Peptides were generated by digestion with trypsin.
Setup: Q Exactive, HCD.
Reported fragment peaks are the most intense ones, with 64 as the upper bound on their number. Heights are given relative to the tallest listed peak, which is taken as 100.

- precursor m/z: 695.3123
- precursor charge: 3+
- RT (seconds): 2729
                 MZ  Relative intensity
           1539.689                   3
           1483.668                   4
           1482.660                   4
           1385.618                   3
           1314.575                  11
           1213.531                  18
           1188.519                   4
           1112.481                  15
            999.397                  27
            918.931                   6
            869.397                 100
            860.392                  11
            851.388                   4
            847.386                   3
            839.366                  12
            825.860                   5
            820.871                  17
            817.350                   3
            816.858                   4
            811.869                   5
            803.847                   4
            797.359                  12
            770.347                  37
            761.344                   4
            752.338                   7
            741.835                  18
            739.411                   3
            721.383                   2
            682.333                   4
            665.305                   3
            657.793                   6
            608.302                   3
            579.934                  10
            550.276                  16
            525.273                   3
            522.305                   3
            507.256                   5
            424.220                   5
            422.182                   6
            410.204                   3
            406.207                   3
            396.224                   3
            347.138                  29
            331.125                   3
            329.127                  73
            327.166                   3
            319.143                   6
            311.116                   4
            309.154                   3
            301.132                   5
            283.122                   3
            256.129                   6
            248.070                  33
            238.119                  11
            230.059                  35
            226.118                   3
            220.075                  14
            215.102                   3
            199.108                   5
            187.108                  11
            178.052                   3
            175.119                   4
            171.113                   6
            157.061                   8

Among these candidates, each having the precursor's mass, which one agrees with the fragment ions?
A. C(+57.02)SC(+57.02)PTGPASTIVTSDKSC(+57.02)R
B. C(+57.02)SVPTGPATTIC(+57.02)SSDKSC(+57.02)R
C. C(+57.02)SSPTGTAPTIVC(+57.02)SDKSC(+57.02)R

B. How many b and y ions match? 7 for A, 21 for B and 7 for C.

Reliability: near certain, 99%
Assignments:
171.113  int(PT-CO)
175.119  y(1)
187.108  int(SV)
199.108  int(PT)
220.075  a(2)
226.118  int(GPA)
230.059  b(2)-H2O
238.119  int(PTG-H2O)
248.070  b(2)
256.129  int(PTG)
319.143  a(3)
327.166  int(TGPA)
329.127  b(3)-H2O
347.138  b(3)
422.182  y(3)
424.220  int(PTGPA)
550.276  y(4)
579.934  y(16)(3+)
657.793  y(11)(2+)
665.305  y(5)
741.835  y(13)(2+)
752.338  y(6)
761.344  y(14)-H2O(2+)
770.347  b(8)
811.869  y(15)-H2O(2+)
820.871  y(15)(2+)
839.366  y(7)
860.392  y(16)-H2O(2+)
869.397  y(16)(2+)
918.931  y(17)(2+)
999.397  y(8)
1112.481  y(9)
1213.531  y(10)
1314.575  y(11)
1385.618  y(12)
1482.660  y(13)
1483.668  y(13) 13C
1539.689  y(14)